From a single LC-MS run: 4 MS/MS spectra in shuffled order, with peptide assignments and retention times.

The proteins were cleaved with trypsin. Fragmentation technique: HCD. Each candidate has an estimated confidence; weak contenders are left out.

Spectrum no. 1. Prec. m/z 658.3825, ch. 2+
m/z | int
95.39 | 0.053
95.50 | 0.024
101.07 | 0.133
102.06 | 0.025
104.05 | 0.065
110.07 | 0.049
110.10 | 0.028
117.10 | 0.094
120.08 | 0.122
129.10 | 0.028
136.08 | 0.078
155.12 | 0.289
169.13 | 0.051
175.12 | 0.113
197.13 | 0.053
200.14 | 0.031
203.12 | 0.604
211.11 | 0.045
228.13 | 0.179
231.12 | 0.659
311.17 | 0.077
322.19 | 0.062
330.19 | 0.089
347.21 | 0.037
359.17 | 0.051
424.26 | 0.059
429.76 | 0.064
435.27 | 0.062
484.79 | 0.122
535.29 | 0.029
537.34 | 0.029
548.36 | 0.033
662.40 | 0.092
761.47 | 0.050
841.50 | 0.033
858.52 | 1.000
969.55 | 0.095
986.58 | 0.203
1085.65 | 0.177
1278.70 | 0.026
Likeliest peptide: VMVQPVNLIFR - confident, 99%
Interpreted peaks: 175.12 -> y1; 322.19 -> y2; 435.27 -> y3; 548.36 -> y4; 662.40 -> y5; 761.47 -> y6; 858.52 -> y7; 429.76 -> y7(2+); 986.58 -> y8; 1085.65 -> y9; 231.12 -> b2; 330.19 -> b3; 841.50 -> y7-NH3; 969.55 -> y8-NH3; 203.12 -> a2; 169.13 -> PV-CO internal; 197.13 -> PV internal; 200.14 -> VQ-CO internal; 228.13 -> VQ internal; 311.17 -> PVN internal; 359.17 -> MVQ internal; 424.26 -> VQPV internal; 537.34 -> PVNLI internal; 101.07 -> Imm-Q; 104.05 -> Imm-M; 120.08 -> Imm-F
RT (min): 62.9

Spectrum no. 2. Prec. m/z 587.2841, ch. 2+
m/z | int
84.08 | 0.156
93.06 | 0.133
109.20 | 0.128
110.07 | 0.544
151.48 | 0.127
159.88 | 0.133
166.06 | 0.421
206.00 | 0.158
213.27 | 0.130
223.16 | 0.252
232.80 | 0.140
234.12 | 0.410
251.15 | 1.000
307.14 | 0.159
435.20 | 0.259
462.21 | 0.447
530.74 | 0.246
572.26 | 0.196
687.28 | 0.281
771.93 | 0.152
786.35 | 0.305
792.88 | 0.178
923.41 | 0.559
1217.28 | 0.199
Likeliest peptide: LHHVDHGAC[+57.0215]K - confident, 99%
Interpreted peaks: 307.14 -> y2; 435.20 -> y4; 572.26 -> y5; 687.28 -> y6; 786.35 -> y7; 923.41 -> y8; 462.21 -> y8(2+); 530.74 -> y9(2+); 251.15 -> b2; 223.16 -> a2; 84.08 -> Imm-K-NH3; 110.07 -> Imm-H
RT (min): 5.6

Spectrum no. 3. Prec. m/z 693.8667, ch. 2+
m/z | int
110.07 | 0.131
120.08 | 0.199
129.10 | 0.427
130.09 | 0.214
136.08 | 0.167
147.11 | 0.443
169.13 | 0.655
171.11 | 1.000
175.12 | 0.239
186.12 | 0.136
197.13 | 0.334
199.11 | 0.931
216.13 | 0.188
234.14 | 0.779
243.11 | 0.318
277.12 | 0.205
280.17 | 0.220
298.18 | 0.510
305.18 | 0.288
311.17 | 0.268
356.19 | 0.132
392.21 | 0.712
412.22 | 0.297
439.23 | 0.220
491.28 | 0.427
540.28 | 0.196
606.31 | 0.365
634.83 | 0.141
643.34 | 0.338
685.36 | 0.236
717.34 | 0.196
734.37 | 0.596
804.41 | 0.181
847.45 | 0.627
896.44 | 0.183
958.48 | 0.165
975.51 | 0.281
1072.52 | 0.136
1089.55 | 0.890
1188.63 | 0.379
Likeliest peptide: TPVNQLQDVSASK - confident, 99%
Interpreted peaks: 147.11 -> y1; 234.14 -> y2; 305.18 -> y3; 392.21 -> y4; 491.28 -> y5; 606.31 -> y6; 734.37 -> y7; 847.45 -> y8; 975.51 -> y9; 1089.55 -> y10; 1188.63 -> y11; 643.34 -> y12(2+); 199.11 -> b2; 298.18 -> b3; 412.22 -> b4; 540.28 -> b5; 129.10 -> y1-H2O; 130.09 -> y1-NH3; 216.13 -> y2-H2O; 717.34 -> y7-NH3; 958.48 -> y9-NH3; 1072.52 -> y10-NH3; 634.83 -> y12-NH3(2+); 280.17 -> b3-H2O; 171.11 -> a2; 685.36 -> parent-NH3(2+); 169.13 -> PV-CO internal; 197.13 -> PV internal; 243.11 -> NQ internal; 311.17 -> PVN internal; 356.19 -> NQL internal; 439.23 -> PVNQ internal
RT (min): 26.4

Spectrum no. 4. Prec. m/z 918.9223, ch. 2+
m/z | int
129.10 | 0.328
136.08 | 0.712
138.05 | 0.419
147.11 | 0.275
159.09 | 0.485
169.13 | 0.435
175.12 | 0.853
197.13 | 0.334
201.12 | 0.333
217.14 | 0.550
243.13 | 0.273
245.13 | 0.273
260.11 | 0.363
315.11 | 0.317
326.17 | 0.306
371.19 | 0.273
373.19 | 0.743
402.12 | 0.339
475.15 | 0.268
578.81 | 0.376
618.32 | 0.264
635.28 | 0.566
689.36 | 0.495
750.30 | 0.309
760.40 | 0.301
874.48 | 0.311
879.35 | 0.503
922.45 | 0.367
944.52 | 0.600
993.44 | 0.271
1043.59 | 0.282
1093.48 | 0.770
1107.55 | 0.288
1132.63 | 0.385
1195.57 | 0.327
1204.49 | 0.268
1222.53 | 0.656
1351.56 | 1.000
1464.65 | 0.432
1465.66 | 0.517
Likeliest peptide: IMQLEETIEDMEEAR - confident, 99%
Interpreted peaks: 175.12 -> y1; 635.28 -> y5; 750.30 -> y6; 879.35 -> y7; 1093.48 -> y9; 1222.53 -> y10; 1351.56 -> y11; 1464.65 -> y12; 245.13 -> b2; 373.19 -> b3; 217.14 -> a2; 371.19 -> QLE internal; 1465.66 -> y12 13C
RT (min): 69.5